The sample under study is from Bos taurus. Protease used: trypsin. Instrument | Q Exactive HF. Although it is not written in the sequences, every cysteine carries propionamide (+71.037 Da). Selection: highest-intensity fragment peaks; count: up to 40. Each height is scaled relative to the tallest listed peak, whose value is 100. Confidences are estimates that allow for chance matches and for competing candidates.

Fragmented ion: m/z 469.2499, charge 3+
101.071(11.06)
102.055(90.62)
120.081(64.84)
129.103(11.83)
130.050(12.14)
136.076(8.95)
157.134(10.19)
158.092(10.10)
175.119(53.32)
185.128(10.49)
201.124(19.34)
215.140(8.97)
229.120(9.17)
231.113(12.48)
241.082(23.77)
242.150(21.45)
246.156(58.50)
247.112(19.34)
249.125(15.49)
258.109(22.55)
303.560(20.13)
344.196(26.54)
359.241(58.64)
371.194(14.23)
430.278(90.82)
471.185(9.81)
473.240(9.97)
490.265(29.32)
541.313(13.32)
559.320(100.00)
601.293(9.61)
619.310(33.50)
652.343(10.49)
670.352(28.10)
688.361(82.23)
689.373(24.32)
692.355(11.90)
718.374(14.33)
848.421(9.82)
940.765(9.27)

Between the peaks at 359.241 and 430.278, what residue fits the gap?
The residue matching the gap of 71.037 is alanine (A), residue mass 71.037.

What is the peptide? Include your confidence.
FTLQEVEEALAR
Assignment confidence: 0.99
Other possibilities: -

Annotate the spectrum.
559.320 = y5; 430.278 = y4; 102.055 = immonium E; 688.361 = y6; 120.081 = immonium F; 359.241 = y3; 246.156 = y2; 175.119 = y1; 619.310 = b5; 490.265 = b4; 670.352 = y6-H2O; 344.196 = b3-H2O; 258.109 = internal-QE; 242.150 = internal-LQ; 201.124 = internal-EV-CO; 249.125 = b2; 718.374 = b6; 371.194 = internal-LQE; 541.313 = y5-H2O; 231.113 = b2-H2O; 101.071 = immonium Q; 185.128 = internal-AL; 157.134 = internal-AL-CO; 158.092 = y1-NH3; 473.240 = b4-NH3; 601.293 = b5-H2O; 229.120 = internal-EV; 215.140 = internal-TL

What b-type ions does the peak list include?
b2, b4, b5 and b6.

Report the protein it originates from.
Alanine--glyoxylate aminotransferase (AGXT, A7MBF1), residues 156 to 167.

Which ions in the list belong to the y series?
y1, y2, y3, y4, y5 and y6.